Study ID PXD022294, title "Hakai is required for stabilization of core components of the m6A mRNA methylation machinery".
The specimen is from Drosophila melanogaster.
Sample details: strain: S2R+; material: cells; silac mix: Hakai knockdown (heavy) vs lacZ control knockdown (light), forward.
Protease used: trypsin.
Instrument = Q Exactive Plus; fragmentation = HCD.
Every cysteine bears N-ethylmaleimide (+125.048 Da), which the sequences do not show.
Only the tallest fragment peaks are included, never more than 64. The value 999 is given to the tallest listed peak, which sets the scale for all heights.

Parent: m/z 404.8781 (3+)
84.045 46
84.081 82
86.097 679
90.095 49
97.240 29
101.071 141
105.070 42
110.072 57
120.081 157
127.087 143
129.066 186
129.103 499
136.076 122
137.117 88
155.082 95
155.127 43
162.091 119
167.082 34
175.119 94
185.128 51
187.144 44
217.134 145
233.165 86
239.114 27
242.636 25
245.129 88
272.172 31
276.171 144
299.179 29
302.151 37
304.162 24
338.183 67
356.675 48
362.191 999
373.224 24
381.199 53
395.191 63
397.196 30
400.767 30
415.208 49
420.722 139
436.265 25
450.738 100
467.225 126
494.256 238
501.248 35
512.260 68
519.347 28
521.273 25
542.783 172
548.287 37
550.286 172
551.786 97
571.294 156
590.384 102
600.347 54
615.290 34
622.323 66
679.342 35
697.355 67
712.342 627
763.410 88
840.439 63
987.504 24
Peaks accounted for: 84.081 is Imm-K-NH3 | 101.071 is a2 | 120.081 is Imm-F | 129.066 is b2 | 136.076 is Imm-Y | 175.119 is y1 | 302.151 is int. GPF | 338.183 is y2 | 356.675 is y5^2 | 362.191 is y8^3 | 373.224 is int. PFK | 381.199 is y9^3 | 420.722 is y6^2 | 494.256 is y7^2 | 501.248 is y3 | 542.783 is y8^2 | 571.294 is y9^2 | 615.290 is y4 | 712.342 is y5 | 840.439 is y6 | 987.504 is y7
Peptide call: AGPFKPNYYR
How sure: near certain
Close rivals: none
Elemental formula: C58H81N15O14
Error: +3.1 ppm
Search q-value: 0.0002
Source protein: Adenosylhomocysteinase-like 1 (AhcyL1, Q9VZX9)
Location: 511-520